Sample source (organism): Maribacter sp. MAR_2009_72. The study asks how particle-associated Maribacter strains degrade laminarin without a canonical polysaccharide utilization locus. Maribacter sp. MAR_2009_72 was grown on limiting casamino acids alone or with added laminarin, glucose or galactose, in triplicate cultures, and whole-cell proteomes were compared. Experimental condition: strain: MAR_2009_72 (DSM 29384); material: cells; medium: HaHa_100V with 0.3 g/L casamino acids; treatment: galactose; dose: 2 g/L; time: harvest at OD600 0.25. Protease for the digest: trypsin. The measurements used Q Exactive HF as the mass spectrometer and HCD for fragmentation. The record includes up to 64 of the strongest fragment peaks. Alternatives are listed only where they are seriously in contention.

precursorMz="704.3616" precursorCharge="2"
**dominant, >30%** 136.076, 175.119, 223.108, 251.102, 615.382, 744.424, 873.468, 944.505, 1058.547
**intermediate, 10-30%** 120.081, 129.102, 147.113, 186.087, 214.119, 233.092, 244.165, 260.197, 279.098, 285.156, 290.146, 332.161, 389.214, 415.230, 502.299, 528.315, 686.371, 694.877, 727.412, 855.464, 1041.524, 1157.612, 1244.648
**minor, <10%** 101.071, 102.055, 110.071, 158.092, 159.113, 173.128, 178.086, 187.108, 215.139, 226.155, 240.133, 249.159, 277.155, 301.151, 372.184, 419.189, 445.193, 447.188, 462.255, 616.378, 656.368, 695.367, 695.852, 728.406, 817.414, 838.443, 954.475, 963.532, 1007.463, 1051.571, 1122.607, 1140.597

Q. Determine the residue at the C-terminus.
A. Arginine, R.

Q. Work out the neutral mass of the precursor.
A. The neutral mass is 1406.709 Da, from (m/z − 1.00728) × 2.

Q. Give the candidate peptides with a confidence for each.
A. YSVNAEELLVDR
ID confidence: almost certain
Lower-ranked matches: nothing close

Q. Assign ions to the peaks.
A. imm. Y (136.076); y(9) (1058.547); y(7) (873.468); b(2) (251.102); y(8) (944.505); y(1) (175.119); y(6) (744.424); a(2) (223.108); y(5) (615.382); b(2)-H2O (233.092); y(4) (502.299); b(3)-H2O (332.161); y(10) (1157.612); y(3) (389.214); y(9)-NH3 (1041.524); int(VN) (214.119); y(2) (290.146); y(7)-H2O (855.464); y(11) (1244.648); int(NA) (186.087); int(VNA) (285.156); int(SV) (187.108); int(SV-CO) (159.113); b(4)-NH3 (447.188); int(SVN) (301.151); y(3)-NH3 (372.184); y(1)-NH3 (158.092); imm. E (102.055); parent-NH3 2+ (695.852); y(10)-NH3 (1140.597)

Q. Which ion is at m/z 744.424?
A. m/z 744.424: y(6), the last 6 residues (ELLVDR), charge 1+.